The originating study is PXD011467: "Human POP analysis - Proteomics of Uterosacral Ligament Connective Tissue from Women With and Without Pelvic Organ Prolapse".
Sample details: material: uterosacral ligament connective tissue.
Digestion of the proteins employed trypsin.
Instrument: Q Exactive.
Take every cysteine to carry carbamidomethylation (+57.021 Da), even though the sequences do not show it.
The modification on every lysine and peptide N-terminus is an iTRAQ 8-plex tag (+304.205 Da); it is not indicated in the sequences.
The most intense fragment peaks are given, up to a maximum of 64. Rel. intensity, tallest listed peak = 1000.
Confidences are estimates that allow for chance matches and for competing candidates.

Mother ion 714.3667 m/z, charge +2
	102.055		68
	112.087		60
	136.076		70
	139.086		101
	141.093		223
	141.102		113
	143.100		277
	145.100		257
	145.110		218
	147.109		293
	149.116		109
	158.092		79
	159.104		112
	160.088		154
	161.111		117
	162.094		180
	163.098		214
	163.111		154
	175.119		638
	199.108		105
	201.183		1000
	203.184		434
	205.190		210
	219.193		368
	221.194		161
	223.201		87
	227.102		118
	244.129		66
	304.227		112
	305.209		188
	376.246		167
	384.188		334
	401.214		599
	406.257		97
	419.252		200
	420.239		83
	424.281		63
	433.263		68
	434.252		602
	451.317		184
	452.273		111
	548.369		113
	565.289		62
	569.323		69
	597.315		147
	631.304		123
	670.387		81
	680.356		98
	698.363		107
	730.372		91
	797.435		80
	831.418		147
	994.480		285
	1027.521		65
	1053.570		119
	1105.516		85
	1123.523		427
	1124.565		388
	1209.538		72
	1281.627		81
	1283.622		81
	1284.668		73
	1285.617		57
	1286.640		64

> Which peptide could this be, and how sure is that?
EYTVTEPER (0.99)

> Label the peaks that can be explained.
102.055 [immonium E] | 112.087 [immonium R-NH3] | 136.076 [immonium Y] | 158.092 [y1-NH3] | 175.119 [y1] | 305.209 [whole tag] | 384.188 [y3-NH3] | 401.214 [y3] | 406.257 [a1] | 434.252 [b1] | 569.323 [a2] | 597.315 [b2] | 631.304 [y5] | 680.356 [b3-H2O] | 698.363 [b3] | 730.372 [y6] | 797.435 [b4] | 831.418 [y7] | 994.480 [y8] | 1027.521 [b6] | 1124.565 [b7]